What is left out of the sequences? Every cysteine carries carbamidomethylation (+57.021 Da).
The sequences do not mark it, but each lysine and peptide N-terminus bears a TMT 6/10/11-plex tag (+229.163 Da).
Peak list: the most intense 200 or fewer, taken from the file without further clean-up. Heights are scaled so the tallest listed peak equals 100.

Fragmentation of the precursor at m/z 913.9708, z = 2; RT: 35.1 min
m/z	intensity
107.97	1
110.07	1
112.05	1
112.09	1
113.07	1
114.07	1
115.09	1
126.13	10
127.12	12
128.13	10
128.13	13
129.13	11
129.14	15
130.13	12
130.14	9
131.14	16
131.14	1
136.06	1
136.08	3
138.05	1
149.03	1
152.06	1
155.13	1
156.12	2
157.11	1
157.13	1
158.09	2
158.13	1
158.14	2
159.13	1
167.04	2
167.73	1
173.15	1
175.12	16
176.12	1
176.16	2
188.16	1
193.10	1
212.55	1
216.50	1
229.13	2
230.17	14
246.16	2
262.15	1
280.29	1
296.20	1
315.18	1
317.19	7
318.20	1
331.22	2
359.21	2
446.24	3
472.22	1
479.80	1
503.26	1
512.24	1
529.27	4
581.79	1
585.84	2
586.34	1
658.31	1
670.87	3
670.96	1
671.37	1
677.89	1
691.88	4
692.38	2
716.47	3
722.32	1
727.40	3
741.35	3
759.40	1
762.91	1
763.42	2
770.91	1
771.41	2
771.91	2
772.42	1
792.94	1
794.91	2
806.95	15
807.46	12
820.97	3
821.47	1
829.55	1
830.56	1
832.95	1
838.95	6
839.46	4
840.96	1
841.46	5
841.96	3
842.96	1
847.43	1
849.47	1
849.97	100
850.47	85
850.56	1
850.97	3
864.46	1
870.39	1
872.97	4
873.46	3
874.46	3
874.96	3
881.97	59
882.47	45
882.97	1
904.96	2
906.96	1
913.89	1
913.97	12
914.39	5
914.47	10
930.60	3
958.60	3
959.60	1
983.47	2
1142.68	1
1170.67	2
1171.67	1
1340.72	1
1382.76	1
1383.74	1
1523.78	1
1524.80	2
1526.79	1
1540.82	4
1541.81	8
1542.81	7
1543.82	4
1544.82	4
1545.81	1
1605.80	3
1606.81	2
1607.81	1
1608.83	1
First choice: EKLEM(ox)EM(ox)EAAR (90%)
Modified residues: oxidation on M5 and oxidation on M7
Chemical formula: C70[13C]8H133N17[15N]2O26S2
Theoretical neutral mass: 1825.9320 Da
Precursor mass error: -2.7 ppm
Intensity explained: 46%
Backbone bonds with an ion: 9 of 10
Species: Mus musculus
Neutral mass: 1825.927 Da
Matched peaks: 881.97 precursor-CH4SO++; 882.47 precursor-CH4SO++ 13C; 175.12 y1; 131.14 tag reporter; 129.14 tag reporter; 230.17 whole tag; 128.13 tag reporter; 913.97 precursor++; 127.12 tag reporter; 130.13 tag reporter; 129.13 tag reporter; 128.13 tag reporter; 126.13 tag reporter; 914.47 precursor++ 13C; 130.14 tag reporter; 317.19 y3; 529.27 y5-CH4SO; 716.47 b2; 958.60 b4; 930.60 a4; 446.24 y4; 158.09 y1-NH3; 359.21 b1; 229.13 y2-NH3; 246.16 y2; 904.96 precursor-H2O++; 331.22 a1; 1170.67 b6-CH4SO; 829.55 b3; 959.60 b4 13C; 722.32 y6; 1171.67 b6-CH4SO 13C; 658.31 y6-CH4SO; 112.09 immonium R-NH3; 830.56 b3 13C; 882.97 precursor-CH4SO++ 13C2; 157.11 y1-H2O; 176.12 y1 13C; 131.14 tag reporter; 318.20 y3 13C

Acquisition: Sample from Mus musculus. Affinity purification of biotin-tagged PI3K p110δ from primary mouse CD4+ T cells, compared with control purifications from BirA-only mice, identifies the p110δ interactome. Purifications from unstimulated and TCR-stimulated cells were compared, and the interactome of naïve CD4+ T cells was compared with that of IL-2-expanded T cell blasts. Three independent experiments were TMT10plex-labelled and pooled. Sample conditions: material: CD4+ T cell blasts; extract: streptavidin affinity purification; mixed: p110δ-AviTag vs control pull-down, unstimulated vs TCR-stimulated. enzyme=trypsin. Which instrument and fragmentation? Q Exactive Plus and HCD.